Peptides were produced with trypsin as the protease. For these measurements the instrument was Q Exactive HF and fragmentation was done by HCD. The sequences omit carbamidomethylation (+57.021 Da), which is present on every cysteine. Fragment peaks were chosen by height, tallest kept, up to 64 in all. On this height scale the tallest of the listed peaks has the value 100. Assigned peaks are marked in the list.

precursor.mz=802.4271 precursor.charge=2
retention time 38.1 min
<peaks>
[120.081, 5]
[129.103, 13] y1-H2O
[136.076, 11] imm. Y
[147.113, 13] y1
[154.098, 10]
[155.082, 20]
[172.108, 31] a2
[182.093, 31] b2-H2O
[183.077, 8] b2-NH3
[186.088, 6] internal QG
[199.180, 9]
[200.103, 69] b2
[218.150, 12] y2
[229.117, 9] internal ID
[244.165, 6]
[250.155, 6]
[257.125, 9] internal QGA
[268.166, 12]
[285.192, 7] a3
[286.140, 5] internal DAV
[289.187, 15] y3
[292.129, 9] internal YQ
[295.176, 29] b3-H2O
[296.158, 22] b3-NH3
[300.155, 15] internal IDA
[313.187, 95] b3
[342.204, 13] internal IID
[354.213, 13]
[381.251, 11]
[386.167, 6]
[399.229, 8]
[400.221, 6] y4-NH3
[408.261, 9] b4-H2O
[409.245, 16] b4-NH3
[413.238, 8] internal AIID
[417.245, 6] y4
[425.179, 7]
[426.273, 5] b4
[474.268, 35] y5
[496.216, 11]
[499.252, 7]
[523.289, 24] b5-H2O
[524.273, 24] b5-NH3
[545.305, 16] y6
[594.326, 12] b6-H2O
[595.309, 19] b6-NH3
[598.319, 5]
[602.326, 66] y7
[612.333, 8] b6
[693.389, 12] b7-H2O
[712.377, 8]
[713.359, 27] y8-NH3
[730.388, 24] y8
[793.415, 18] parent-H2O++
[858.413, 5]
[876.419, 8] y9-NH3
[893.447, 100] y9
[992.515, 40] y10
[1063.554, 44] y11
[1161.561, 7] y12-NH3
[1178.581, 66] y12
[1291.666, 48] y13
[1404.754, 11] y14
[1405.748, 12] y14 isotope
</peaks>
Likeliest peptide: QAIIDAVYQGAGQAAK
Est. probability: 99%
Molecular formula: C70H114N20O23 | Explained intensity: 88% | Cleavages seen: 14 of 15 | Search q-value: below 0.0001 | Neutral mass: 1602.840 Da